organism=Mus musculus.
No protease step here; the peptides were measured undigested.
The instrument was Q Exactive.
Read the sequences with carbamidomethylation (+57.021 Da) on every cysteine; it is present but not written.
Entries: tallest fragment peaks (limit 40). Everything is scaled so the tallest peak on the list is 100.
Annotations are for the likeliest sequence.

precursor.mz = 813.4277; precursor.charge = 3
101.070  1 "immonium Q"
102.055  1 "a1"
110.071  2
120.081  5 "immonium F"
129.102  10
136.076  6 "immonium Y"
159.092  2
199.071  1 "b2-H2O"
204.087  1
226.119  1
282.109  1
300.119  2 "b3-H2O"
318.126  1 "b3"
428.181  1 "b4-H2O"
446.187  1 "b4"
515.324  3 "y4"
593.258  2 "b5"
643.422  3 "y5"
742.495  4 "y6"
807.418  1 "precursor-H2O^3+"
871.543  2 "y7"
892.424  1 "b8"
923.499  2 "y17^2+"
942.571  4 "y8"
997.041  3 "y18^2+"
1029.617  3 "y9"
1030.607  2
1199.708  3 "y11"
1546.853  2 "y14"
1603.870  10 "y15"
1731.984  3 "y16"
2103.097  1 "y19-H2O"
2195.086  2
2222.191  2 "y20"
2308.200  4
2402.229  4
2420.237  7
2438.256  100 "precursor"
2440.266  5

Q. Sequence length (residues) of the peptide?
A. The peptide has 22 residues.

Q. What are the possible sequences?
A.
1. (+42.01)-SSTQFNKGPSYGLSAEVKNRLL (prob. 0.99)

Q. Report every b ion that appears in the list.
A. b3, b4, b5 and b8.

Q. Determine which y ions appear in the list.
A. y4, y5, y6, y7, y8, y9, y11, y14, y15, y16, y17, y18 and y20.